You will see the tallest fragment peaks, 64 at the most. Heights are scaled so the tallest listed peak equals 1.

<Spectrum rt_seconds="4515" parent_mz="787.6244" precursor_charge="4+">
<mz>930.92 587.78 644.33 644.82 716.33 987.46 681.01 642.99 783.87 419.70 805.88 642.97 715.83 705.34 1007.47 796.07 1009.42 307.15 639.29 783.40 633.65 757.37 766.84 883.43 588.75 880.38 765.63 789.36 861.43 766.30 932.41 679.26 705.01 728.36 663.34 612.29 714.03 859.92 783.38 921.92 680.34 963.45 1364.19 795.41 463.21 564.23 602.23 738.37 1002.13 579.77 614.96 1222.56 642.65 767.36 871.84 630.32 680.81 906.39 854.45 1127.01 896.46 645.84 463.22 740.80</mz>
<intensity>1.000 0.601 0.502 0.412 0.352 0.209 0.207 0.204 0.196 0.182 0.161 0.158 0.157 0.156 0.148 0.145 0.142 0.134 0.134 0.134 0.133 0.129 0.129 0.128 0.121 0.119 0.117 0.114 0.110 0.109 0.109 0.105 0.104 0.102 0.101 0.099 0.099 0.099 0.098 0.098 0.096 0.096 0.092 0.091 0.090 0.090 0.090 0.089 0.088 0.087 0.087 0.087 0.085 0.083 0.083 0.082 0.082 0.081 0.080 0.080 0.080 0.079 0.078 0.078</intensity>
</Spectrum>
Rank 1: KMDEYVASLHLPAFDAHLTELSDEQC[Carbamidomethyl]K
Certainty: highly likely
Alternative assignments: none
Theoretical neutral mass: 3146.4689 Da | Bond coverage: 10 of 26
Fragment matches: 930.92 is y_16²⁺, 587.78 is b_10²⁺, 644.33 is b_11²⁺, 987.46 is y_17²⁺, 715.83 is y_12²⁺, 307.15 is y_2, 639.29 is internal PAFDAH, 766.30 is y_6, 679.26 is y_5, 728.36 is b_13²⁺, 714.03 is b_19³⁺, 783.38 is prec-NH3⁴⁺, 921.92 is y_16-H2O²⁺, 680.34 is b_18³⁺, 963.45 is b_17²⁺, 1222.56 is y_10, 642.65 is b_17³⁺, 906.39 is b_8-H2O

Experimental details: Derived from Adineta vaga. Recorded for this sample: material: whole animal soluble protein extract. The peptides result from digestion with trypsin. MS/MS acquired on timsTOF Pro.